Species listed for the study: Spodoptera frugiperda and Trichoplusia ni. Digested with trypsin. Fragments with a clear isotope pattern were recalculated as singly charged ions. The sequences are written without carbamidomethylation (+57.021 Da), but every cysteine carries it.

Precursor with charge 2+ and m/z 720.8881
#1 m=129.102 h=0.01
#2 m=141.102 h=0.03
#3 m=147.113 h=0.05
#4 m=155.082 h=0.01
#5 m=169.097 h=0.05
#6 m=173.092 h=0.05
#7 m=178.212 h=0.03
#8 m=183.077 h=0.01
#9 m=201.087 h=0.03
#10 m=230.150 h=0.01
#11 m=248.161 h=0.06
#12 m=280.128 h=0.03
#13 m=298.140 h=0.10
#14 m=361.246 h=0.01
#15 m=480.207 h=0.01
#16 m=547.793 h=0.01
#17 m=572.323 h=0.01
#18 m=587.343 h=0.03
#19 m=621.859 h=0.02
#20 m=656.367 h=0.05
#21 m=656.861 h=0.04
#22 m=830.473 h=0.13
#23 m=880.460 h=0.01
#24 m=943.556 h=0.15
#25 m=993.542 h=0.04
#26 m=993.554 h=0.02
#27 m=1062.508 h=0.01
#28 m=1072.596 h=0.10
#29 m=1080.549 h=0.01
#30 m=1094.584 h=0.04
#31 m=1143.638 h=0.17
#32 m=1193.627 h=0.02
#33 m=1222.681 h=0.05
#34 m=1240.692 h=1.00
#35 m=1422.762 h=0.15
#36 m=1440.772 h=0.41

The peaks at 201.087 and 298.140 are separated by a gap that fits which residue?
Gap of 97.053 observed, consistent with residue mass 97.053 for proline (P).

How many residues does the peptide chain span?
It contains 13 residues.

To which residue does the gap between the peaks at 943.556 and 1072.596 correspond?
Observed 129.040, residue mass 129.043, matched to glutamate (E).

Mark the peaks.
147.113 y1 +K; 248.161 y2 +T; 361.246 y3 +L; 587.343 y5 +PE; 830.473 y7 +SR; 943.556 y8 +I; 1072.596 y9 +E; 1143.638 y10 +A; 572.323 y10++; 1240.692 y11 +P; 656.367 y12++ +A; 201.087 b2 +EA; 298.140 b3 +P; 1193.627 b11; 129.102 y1-H2O; 230.150 y2-H2O; 1222.681 y11-H2O; 183.077 b2-H2O; 280.128 b3-H2O; 480.207 b5-H2O; 173.092 a2; 1440.772 parent; 141.102 AP-CO internal; 169.097 AP internal

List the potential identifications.
  EAPAEISRPELTK	0.99

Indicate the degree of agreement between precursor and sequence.
The calculated m/z is 720.8883, so the error is -0.3 ppm.